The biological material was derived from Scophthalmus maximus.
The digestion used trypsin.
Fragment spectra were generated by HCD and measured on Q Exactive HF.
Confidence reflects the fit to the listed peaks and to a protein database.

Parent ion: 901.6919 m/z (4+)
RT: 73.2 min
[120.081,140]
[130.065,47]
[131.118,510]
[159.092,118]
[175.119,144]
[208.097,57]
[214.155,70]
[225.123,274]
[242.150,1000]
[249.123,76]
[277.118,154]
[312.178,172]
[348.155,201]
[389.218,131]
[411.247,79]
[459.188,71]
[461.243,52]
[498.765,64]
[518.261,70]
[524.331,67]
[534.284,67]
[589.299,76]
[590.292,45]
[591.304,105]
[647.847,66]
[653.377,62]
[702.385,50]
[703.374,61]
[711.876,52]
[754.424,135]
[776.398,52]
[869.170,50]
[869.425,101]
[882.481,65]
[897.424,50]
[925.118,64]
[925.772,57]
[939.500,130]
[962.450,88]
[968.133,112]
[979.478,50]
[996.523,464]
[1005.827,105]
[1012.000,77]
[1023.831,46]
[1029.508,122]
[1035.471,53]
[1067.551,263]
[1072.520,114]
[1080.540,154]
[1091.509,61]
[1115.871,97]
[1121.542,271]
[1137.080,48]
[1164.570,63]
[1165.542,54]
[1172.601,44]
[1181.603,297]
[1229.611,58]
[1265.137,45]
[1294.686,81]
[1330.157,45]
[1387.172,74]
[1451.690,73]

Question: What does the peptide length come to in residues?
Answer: 32 amino acid residues.

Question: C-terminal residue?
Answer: Arginine, R.

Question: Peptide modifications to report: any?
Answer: No, none.

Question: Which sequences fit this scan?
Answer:
1. LQFEALEDEANAIHGDLWEQLNAGGQTELVHR | 0.99

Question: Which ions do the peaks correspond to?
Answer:
| m/z | ion |
|---|---|
| 120.081 | imm F |
| 159.092 | imm W |
| 175.119 | y1 |
| 214.155 | a2 |
| 225.123 | b2-17 |
| 242.150 | b2 |
| 249.123 | internal FE-28 |
| 277.118 | internal FE |
| 312.178 | y2 |
| 348.155 | internal FEA |
| 389.218 | b3 |
| 411.247 | y3 |
| 461.243 | internal FEAL |
| 498.765 | y9^2 |
| 518.261 | b4 |
| 524.331 | y4 |
| 534.284 | y10^2 |
| 589.299 | b5 |
| 591.304 | y11^2 |
| 647.847 | y12^2 |
| 653.377 | y5 |
| 702.385 | b6 |
| 711.876 | y13^2 |
| 754.424 | y6 |
| 776.398 | y14^2 |
| 882.481 | y7 |
| 925.118 | y25^3 |
| 939.500 | y8 |
| 968.133 | y26^3 |
| 996.523 | y9 |
| 1005.827 | y27^3 |
| 1012.000 | y18^2 |
| 1029.508 | y28^3 |
| 1067.551 | y10 |
| 1072.520 | y29^3 |
| 1080.540 | y19^2 |
| 1091.509 | b19^2 |
| 1121.542 | y30^3 |
| 1137.080 | y20^2 |
| 1164.570 | y11-17 |
| 1172.601 | y21^2 |
| 1181.603 | y11 |
| 1229.611 | y22^2 |
| 1265.137 | y23^2 |
| 1294.686 | y12 |
| 1387.172 | y25^2 |
| 1451.690 | y26^2 |

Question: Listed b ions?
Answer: b2, b3, b4, b5, b6 and b19.